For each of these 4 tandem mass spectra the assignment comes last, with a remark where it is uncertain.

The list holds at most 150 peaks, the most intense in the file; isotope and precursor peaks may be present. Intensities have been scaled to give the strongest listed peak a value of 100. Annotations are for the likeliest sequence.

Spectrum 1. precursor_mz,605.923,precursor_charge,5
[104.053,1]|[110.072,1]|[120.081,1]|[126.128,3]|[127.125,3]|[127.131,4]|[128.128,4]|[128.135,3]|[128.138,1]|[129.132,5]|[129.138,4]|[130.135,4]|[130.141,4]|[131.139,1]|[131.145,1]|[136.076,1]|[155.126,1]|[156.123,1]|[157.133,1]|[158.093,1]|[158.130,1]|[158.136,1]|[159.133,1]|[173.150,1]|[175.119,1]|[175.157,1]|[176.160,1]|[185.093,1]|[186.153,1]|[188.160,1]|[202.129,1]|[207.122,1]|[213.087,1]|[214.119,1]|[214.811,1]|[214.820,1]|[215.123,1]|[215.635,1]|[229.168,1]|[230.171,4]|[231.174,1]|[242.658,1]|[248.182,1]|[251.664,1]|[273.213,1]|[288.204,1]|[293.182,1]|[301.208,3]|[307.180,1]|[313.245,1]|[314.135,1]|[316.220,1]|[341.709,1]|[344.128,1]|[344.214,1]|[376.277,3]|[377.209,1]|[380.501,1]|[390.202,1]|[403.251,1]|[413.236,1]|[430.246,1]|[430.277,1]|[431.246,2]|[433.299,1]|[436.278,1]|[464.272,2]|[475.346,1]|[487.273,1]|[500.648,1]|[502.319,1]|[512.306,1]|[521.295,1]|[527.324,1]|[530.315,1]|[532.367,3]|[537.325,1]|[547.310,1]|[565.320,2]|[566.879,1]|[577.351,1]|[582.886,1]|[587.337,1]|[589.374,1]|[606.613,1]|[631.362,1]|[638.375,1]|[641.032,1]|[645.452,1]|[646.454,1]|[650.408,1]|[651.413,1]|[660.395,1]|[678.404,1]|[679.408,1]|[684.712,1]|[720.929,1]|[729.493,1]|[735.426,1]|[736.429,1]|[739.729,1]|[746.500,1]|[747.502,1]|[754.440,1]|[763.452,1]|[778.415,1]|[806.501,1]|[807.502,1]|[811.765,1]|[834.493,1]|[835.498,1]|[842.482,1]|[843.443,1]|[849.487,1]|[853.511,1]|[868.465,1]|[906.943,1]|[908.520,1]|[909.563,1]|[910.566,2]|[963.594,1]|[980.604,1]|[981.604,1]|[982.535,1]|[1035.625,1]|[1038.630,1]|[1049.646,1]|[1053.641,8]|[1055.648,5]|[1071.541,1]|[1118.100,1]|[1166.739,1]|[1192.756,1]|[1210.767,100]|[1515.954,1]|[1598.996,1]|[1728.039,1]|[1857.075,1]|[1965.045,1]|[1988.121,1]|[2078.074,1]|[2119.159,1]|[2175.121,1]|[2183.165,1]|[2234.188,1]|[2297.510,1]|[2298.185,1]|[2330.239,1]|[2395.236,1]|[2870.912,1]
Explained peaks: [(175.119, "y1 +R"), (288.204, "y2 +I"), (430.277, "y4 +AA"), (638.375, "y6 +AH"), (1515.954, "y9 +YK(+229.16)K(+229.16)"), (641.032, "y12+++ +EEM(+15.99)"), (684.712, "y13+++ +M"), (2183.165, "y14 +M"), (2298.185, "y15 +D"), (2395.236, "y16 +P"), (344.214, "b1 +(+229.16)-N"), (431.246, "b2 +S"), (530.315, "b3 +V"), (631.362, "b4 +T"), (843.443, "b6 +PD"), (158.093, "y1-NH3"), (1598.996, "y10-CH4SO"), (1728.039, "y11-CH4SO"), (1857.075, "y12-CH4SO"), (1988.121, "y13-CH4SO"), (2119.159, "y14-CH4SO"), (2234.188, "y15-CH4SO"), (413.236, "b2-H2O"), (512.306, "b3-H2O"), (316.220, "a1"), (403.251, "a2"), (502.319, "a3"), (104.053, "M immonium"), (110.072, "H immonium"), (136.076, "Y immonium"), (230.171, "tag ion"), (126.128, "tag reporter"), (127.125, "tag reporter"), (127.131, "tag reporter"), (128.128, "tag reporter"), (128.135, "tag reporter"), (128.138, "tag reporter"), (129.132, "tag reporter"), (129.138, "tag reporter"), (130.135, "tag reporter"), (130.141, "tag reporter"), (131.139, "tag reporter"), (131.145, "tag reporter"), (231.174, "tag ion 13C")]
Assignment: (+229.16)-NSVTPDMMEEM(+15.99)YK(+229.16)K(+229.16)AHAAIR [0.20]; or (+229.16)-NSVTPDM(+15.99)MEEMYK(+229.16)K(+229.16)AHAAIR [0.20]; or (+229.16)-NSVTPDMM(+15.99)EEMYK(+229.16)K(+229.16)AHAAIR [0.20]
Same sequence; the site is what is uncertain.

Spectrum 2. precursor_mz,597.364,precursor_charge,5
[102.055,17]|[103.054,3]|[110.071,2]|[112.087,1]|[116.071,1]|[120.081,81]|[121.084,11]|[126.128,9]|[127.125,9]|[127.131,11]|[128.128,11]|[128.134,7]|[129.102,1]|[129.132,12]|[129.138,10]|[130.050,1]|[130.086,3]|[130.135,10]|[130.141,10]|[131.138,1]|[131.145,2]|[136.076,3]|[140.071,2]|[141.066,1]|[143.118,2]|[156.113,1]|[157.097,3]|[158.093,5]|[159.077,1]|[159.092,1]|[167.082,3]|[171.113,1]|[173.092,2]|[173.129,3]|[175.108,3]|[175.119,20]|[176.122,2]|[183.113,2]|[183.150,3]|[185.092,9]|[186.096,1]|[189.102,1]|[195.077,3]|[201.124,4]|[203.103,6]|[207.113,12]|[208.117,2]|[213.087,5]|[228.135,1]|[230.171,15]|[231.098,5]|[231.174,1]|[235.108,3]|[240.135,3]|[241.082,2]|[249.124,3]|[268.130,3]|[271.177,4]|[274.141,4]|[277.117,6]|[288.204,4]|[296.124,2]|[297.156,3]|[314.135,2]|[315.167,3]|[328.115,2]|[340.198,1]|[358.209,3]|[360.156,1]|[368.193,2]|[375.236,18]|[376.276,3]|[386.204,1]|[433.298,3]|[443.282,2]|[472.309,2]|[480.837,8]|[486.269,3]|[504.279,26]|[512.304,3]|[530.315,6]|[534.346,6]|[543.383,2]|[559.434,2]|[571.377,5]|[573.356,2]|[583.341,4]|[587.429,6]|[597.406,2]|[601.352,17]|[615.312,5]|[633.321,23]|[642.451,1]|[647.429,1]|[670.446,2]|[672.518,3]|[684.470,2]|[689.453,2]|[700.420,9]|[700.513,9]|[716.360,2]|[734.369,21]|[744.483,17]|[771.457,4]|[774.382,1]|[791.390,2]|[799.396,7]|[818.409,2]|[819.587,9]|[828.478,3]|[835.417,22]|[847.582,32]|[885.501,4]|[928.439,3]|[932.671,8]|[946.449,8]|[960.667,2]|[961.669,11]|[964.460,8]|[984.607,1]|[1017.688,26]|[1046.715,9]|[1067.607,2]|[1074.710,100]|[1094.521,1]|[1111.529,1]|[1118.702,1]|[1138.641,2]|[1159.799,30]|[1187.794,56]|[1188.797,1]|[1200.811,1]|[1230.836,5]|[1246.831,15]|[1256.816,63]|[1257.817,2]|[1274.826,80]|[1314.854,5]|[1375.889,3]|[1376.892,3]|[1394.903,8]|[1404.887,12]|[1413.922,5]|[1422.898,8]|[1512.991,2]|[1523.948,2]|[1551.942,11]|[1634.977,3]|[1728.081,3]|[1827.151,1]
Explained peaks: [(376.276, "y1 +K(+229.16)"), (433.298, "y2 +G"), (534.346, "y3 +T"), (647.429, "y4 +L"), (744.483, "y5 +P"), (1200.811, "y7 +K(+229.16)V"), (1314.854, "y8 +N"), (1413.922, "y9 +V"), (1512.991, "y10 +V"), (1728.081, "y13 +GSA"), (1827.151, "y14 +V"), (443.282, "b3 +(+229.16)-GGV"), (530.315, "b4 +S"), (601.352, "b5 +A"), (700.420, "b6 +V"), (771.457, "b7 +A"), (828.478, "b8 +G"), (885.501, "b9 +G"), (512.304, "b4-H2O"), (583.341, "b5-H2O"), (1067.607, "b11-H2O"), (1138.641, "b12-H2O"), (573.356, "a5"), (230.171, "tag ion"), (126.128, "tag reporter"), (127.125, "tag reporter"), (127.131, "tag reporter"), (128.128, "tag reporter"), (128.134, "tag reporter"), (129.132, "tag reporter"), (129.138, "tag reporter"), (130.135, "tag reporter"), (130.141, "tag reporter"), (131.138, "tag reporter"), (131.145, "tag reporter"), (231.174, "tag ion 13C")]
Assignment: (+229.16)-GGVSAVAGGVTAVGSAVVNK(+229.16)VPLTGK(+229.16) [0.90]
Bond coverage: 18 of 25
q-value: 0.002

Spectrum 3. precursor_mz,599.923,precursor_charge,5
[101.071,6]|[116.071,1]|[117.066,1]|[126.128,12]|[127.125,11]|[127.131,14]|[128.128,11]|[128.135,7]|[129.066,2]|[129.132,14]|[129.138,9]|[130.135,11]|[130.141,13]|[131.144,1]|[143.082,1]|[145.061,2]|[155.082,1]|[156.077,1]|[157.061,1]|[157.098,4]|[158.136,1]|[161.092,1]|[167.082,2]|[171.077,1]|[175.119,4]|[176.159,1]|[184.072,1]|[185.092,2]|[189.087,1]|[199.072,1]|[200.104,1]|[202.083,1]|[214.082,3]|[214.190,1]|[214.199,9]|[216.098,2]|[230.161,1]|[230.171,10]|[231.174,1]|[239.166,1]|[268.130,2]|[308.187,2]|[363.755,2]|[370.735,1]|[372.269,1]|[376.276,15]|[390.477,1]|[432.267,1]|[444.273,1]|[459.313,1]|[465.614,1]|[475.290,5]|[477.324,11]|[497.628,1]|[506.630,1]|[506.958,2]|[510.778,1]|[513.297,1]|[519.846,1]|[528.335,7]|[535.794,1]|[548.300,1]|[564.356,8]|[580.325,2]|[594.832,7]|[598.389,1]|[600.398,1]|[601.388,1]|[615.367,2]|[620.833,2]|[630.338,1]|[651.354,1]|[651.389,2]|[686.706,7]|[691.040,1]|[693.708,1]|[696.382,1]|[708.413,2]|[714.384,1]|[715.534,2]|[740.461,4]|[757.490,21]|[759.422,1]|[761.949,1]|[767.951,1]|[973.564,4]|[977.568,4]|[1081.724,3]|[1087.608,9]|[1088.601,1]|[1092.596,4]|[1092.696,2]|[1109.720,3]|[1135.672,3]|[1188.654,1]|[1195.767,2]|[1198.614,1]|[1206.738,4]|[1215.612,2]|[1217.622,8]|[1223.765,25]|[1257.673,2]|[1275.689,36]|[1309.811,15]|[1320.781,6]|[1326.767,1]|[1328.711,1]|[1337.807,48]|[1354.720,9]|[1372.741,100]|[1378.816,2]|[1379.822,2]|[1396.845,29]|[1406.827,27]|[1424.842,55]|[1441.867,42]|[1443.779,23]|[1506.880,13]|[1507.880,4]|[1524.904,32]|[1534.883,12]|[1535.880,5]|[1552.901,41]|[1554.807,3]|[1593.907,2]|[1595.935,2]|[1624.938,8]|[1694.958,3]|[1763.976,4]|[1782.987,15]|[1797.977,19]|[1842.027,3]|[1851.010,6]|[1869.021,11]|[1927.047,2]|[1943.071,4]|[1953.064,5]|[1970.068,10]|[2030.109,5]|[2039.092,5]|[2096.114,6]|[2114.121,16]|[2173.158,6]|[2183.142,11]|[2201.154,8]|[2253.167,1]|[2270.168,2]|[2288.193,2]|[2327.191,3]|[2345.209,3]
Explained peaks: [(376.276, "y1 +K(+229.16)"), (477.324, "y2 +T"), (239.166, "y2++"), (564.356, "y3 +S"), (651.389, "y4 +S"), (708.413, "y5 +G"), (977.568, "b5"), (1092.596, "b6 +D"), (1506.880, "b8 +K(+229.16)G"), (1593.907, "b9 +S"), (1694.958, "b10 +T"), (1869.021, "b12 +SS"), (1970.068, "b13 +T"), (2114.121, "b15 +SG"), (2201.154, "b16 +S"), (2288.193, "b17 +S"), (2345.209, "b18 +G"), (459.313, "y2-H2O"), (230.161, "y2-H2O++"), (1763.976, "b11-H2O"), (1851.010, "b12-H2O"), (2039.092, "b14-H2O"), (2096.114, "b15-H2O"), (2183.142, "b16-H2O"), (2270.168, "b17-H2O"), (2327.191, "b18-H2O"), (2173.158, "a16"), (230.171, "tag ion"), (126.128, "tag reporter"), (127.125, "tag reporter"), (127.131, "tag reporter"), (128.128, "tag reporter"), (128.135, "tag reporter"), (129.132, "tag reporter"), (129.138, "tag reporter"), (130.135, "tag reporter"), (130.141, "tag reporter"), (131.144, "tag reporter"), (231.174, "tag ion 13C"), (1507.880, "b8 13C")]
Assignment: (+229.16)-TSSK(+229.16)DDK(+229.16)GSTSSTSGSSGSSTK(+229.16) [0.99]
Bond coverage: 14 of 21
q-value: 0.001

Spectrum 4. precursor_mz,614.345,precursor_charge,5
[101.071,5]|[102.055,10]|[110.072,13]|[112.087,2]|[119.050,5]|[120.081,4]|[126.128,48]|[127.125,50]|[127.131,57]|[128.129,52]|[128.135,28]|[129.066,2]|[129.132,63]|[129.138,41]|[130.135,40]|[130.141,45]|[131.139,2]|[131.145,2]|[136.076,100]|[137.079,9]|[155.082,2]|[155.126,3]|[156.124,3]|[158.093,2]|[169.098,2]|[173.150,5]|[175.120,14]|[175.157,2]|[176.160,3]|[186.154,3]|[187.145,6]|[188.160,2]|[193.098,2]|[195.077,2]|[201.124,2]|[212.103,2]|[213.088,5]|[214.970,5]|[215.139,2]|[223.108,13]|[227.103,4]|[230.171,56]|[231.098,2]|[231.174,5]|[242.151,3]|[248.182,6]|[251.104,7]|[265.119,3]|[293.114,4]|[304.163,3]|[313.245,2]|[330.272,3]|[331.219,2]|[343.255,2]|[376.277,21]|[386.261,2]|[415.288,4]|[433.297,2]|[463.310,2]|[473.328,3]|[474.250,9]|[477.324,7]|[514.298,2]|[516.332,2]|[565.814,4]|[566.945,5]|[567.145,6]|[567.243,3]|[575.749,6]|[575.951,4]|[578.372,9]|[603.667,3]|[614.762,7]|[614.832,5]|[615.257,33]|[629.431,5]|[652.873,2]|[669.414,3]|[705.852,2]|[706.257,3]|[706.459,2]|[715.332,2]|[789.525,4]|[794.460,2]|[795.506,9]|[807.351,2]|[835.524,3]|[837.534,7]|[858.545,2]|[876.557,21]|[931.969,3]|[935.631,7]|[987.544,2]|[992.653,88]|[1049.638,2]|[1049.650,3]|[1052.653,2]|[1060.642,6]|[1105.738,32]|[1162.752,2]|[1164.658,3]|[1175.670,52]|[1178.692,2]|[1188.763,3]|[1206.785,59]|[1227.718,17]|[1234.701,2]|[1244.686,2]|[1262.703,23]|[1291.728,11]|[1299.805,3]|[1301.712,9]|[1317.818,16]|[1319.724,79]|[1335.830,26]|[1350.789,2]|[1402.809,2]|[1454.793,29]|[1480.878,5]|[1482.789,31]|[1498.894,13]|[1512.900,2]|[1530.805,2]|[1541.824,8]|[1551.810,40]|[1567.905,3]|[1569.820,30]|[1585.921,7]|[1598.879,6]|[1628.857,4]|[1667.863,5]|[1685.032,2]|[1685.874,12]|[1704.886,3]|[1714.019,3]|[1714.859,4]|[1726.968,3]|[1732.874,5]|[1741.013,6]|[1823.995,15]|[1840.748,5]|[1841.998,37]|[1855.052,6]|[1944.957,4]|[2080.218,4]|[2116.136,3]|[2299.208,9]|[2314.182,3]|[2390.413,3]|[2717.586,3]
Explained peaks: [(376.277, "y1 +K(+229.16)"), (477.324, "y2 +T"), (578.372, "y3 +T"), (935.631, "y4 +K(+229.16)"), (992.653, "y5 +G"), (1105.738, "y6 +I"), (1206.785, "y7 +T"), (1335.830, "y8 +E"), (1498.894, "y9 +Y"), (1585.921, "y10 +S"), (331.219, "b1 +(+229.16)-T"), (789.525, "b3 +TK(+229.16)"), (876.557, "b4 +S"), (1060.642, "b6 +PS"), (1175.670, "b7 +D"), (1262.703, "b8 +S"), (1319.724, "b9 +G"), (1482.789, "b10 +Y"), (1569.820, "b11 +S"), (1732.874, "b12 +Y"), (1317.818, "y8-H2O"), (1480.878, "y9-H2O"), (1567.905, "y10-H2O"), (386.261, "b3-H2O++"), (858.545, "b4-H2O"), (1244.686, "b8-H2O"), (1301.712, "b9-H2O"), (1551.810, "b11-H2O"), (1714.859, "b12-H2O"), (1944.957, "b14-H2O"), (1234.701, "a8"), (1291.728, "a9"), (1454.793, "a10"), (1541.824, "a11"), (1704.886, "a12"), (187.145, "internal TI-CO"), (213.088, "internal ET-H2O"), (215.139, "internal TI"), (223.108, "internal YS-CO"), (231.098, "internal ET"), (251.104, "internal YS"), (265.119, "internal YE-CO"), (293.114, "internal YE"), (415.288, "internal GK(+229.16)"), (516.332, "internal GK(+229.16)T"), (102.055, "E immonium"), (136.076, "Y immonium"), (230.171, "tag ion"), (126.128, "tag reporter"), (127.125, "tag reporter"), (127.131, "tag reporter"), (128.129, "tag reporter"), (128.135, "tag reporter"), (129.132, "tag reporter"), (129.138, "tag reporter"), (130.135, "tag reporter"), (130.141, "tag reporter"), (131.139, "tag reporter"), (131.145, "tag reporter"), (137.079, "Y immonium 13C"), (231.174, "tag ion 13C")]
Assignment: (+229.16)-TTK(+229.16)SPSDSGYSYETIGK(+229.16)TTK(+229.16) [0.99]
Bond coverage: 17 of 19
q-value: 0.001

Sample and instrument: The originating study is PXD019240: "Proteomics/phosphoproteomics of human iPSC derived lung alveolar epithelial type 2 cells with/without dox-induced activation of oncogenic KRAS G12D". The sample was obtained from Homo sapiens. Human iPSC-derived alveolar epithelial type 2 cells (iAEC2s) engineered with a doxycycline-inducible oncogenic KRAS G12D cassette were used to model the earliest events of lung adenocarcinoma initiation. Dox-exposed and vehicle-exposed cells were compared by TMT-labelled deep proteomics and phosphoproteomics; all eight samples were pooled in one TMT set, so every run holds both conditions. Digestion was done with trypsin. Acquired on Q Exactive HF-X. The peak lists were processed by MaxQuant, which moves fragments of known charge to their 1+ m/z.